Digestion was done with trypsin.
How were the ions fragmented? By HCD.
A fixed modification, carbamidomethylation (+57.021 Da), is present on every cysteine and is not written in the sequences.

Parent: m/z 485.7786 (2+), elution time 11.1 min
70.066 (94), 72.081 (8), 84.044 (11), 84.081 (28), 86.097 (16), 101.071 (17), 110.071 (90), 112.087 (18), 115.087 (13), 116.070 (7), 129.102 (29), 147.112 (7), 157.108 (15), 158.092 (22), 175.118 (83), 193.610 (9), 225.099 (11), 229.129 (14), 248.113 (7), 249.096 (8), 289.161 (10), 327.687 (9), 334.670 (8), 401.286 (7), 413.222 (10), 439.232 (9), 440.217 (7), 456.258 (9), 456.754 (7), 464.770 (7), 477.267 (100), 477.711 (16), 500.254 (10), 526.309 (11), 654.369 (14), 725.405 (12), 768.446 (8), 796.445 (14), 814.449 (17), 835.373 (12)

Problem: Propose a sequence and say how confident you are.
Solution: RGAQIQAAR
How sure: 0.99

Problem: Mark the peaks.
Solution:
477.267  precursor-NH3++
175.118  y1
158.092  y1-NH3
112.087  imm. R-NH3
101.071  imm. Q
814.449  y8
86.097  imm. L/I
157.108  y1-H2O
229.129  y2-NH3
796.445  b8
654.369  b6
725.405  b7
84.044  imm. Q-NH3
526.309  b5
413.222  b4
327.687  b6++
768.446  a8